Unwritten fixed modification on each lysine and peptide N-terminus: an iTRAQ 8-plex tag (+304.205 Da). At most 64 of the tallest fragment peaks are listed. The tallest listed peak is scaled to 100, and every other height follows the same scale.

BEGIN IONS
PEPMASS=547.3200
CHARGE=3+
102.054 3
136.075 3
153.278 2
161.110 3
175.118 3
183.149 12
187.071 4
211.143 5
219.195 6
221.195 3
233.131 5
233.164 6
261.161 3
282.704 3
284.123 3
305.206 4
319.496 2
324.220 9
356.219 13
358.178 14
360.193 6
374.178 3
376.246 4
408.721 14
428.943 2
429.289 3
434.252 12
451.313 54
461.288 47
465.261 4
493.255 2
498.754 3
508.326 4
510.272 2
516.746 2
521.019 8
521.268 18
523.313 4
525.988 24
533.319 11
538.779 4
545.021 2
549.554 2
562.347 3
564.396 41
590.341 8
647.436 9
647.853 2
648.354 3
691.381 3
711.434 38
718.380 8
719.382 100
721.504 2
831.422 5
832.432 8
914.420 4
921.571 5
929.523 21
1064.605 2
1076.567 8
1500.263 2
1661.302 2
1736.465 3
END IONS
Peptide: EVGEPIM[Oxidation]IK
P(correct): 99%
Next best: none in contention
PTMs: oxidation on M7 | Calculated mass: 1638.9476 Da | Bonds covered: 7 of 8 | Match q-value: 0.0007 | Protein match: Myo-inositol 2-dehydrogenase putative (PHATR_3639, B5Y3B2) | Location: 150-158 | Taxon: Phaeodactylum tricornutum | Observed mass: 1638.938 Da
Fragment ions:
102.054,E immonium
183.149,internal PI-CO
187.071,internal GE
211.143,internal PI
282.704,y2++
284.123,internal GEP
324.220,y3-CH4SO++
356.219,y3++
358.178,internal PIM[Oxidation]
429.289,y5-CH4SO++
434.252,b1
451.313,y1
461.288,y5++
525.988,parent-CH4SO+++
533.319,b2
562.347,a3
564.396,y2
590.341,b3
647.436,y3-CH4SO
711.434,y3
719.382,b4
921.571,y5
929.523,b6
1076.567,b7

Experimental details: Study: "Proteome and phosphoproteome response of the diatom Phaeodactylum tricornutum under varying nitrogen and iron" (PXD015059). The sample analysed here came from Phaeodactylum tricornutum. Sample details: material: cells. Peptides were generated by digestion with trypsin. Instrument of acquisition: LTQ Orbitrap Velos.